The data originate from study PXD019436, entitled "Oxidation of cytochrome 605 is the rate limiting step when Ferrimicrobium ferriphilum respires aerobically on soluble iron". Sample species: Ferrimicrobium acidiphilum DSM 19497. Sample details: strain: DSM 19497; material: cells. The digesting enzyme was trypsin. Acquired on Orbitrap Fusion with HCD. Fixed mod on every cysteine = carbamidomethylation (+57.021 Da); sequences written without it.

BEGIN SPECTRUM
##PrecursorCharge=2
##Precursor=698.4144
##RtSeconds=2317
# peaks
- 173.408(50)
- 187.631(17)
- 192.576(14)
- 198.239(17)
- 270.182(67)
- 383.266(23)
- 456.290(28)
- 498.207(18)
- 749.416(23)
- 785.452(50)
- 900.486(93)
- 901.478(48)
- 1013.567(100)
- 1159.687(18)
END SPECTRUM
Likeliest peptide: VGLIIDSEIPLAR
ID confidence: probable, 90%
Other contenders: none found
PTMs: none
Error: +0.7 ppm
Explained intensity: 64%
Bonds covered: 5 of 12
Protein match: Homoserine kinase (thrB1, A0A0D8FVV6)
Organism: Ferrimicrobium acidiphilum
Residues the ladder does not order: V1-L3, S7-I9, P10-R13
Annotated peaks: {"1013.567": "y9", "900.486": "y8", "270.182": "b3", "785.452": "y7", "456.290": "y4", "383.266": "b4"}